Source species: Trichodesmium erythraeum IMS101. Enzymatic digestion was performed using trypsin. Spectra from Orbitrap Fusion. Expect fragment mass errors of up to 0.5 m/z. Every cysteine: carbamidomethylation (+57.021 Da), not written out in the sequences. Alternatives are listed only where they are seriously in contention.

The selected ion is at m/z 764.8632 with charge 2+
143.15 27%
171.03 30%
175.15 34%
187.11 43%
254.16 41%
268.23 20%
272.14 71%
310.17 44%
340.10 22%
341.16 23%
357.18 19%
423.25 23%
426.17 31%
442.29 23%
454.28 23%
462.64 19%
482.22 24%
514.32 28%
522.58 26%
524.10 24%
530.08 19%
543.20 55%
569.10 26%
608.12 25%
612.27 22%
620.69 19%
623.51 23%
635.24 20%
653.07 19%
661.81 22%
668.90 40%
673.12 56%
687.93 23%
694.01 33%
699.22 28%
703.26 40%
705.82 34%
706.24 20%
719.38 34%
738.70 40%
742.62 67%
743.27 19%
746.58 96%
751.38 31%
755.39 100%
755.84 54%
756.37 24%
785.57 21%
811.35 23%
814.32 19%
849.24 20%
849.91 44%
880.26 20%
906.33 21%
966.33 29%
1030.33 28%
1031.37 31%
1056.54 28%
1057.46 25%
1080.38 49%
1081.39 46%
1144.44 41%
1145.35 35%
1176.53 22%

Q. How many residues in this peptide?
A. 13 residues.

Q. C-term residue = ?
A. It is lysine (K).

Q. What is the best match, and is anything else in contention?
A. VATLNSEDM(ox)EIYK, probability 0.99

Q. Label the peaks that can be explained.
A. y2 = 310.17; y3 = 423.25; y5 = 699.22; y6 = 814.32; y8 = 1030.33; y9 = 1144.44; b2 = 171.03; b3 = 272.14; b3-H2O = 254.16; b5-NH3 = 482.22; a2 = 143.15; a4 = 357.18; parent-H2O++ = 755.84; y9 13C = 1145.35